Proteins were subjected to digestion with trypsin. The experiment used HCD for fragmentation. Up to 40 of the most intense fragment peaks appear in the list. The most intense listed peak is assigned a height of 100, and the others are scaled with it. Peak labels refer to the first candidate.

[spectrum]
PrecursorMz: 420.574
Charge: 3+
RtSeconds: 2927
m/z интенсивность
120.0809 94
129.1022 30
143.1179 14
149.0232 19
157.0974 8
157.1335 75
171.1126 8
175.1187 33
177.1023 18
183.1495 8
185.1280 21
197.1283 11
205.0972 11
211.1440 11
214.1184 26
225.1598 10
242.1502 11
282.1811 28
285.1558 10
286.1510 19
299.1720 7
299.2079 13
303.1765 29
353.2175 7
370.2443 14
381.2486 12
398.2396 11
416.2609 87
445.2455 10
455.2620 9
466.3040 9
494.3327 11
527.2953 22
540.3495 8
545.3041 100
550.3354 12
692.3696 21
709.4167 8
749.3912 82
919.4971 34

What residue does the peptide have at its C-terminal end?
Arginine (R).

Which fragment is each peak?
120.0809 (imm F) | 129.1022 (int(GV-CO)) | 143.1179 (int(IG-CO)) | 157.0974 (int(GV)) | 157.1335 (a2+) | 171.1126 (int(IG)) | 175.1187 (y1+) | 177.1023 (int(GF-CO)) | 185.1280 (b2+) | 205.0972 (int(GF)) | 214.1184 (int(GVG)) | 242.1502 (b3+) | 286.1510 (y2-NH3+) | 303.1765 (y2+) | 370.2443 (a5+) | 398.2396 (b5+) | 416.2609 (y3+) | 527.2953 (y4-H2O+) | 545.3041 (y4+) | 550.3354 (b7-H2O+) | 692.3696 (y5+) | 749.3912 (y6+) | 919.4971 (y8+)

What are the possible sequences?
AIGVGLGFELQR
ID confidence: 99%

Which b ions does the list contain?
b2, b3 and b5.

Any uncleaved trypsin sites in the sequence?
Count: 0.